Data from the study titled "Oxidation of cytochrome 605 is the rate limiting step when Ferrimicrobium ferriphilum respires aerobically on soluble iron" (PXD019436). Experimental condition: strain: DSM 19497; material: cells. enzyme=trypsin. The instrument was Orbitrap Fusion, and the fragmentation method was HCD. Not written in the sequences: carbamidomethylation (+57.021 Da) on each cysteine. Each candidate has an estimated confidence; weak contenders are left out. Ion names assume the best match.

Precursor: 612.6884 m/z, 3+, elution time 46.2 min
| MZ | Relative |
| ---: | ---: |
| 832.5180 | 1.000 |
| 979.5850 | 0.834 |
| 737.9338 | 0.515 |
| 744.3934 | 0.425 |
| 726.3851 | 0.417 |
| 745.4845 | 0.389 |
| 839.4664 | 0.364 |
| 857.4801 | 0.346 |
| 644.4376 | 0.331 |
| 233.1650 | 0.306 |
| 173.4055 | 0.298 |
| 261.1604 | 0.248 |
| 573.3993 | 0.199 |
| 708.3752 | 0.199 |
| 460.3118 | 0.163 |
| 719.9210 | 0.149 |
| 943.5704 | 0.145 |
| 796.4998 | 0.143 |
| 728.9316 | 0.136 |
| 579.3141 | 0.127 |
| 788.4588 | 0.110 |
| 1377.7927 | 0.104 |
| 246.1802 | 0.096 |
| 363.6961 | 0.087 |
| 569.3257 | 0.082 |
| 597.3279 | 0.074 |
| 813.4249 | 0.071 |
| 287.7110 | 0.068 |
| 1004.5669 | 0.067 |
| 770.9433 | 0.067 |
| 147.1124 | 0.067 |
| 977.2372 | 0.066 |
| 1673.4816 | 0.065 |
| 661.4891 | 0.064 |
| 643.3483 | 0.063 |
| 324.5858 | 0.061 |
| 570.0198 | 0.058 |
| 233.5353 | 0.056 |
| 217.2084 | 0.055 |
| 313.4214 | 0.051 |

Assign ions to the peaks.
147.11,y1 +K
246.18,y2 +V
460.31,y4 +TL
573.40,y5 +I
644.44,y6 +A
745.48,y7 +T
832.52,y8 +S
979.59,y9 +F
1377.79,y13
737.93,y14(2+) +P
788.46,y15(2+) +T
261.16,b2 +IF
643.35,b6
744.39,b7 +T
857.48,b8 +I
728.93,y14-H2O(2+)
726.39,b7-H2O
839.47,b8-H2O
233.17,a2

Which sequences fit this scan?
IFTPPSTIFSTAITLVK
Confidence: secure

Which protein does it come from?
Putative aliphatic sulfonates transport permease protein SsuC (ssuC, A0A0D8FUH1), residues 56 to 72.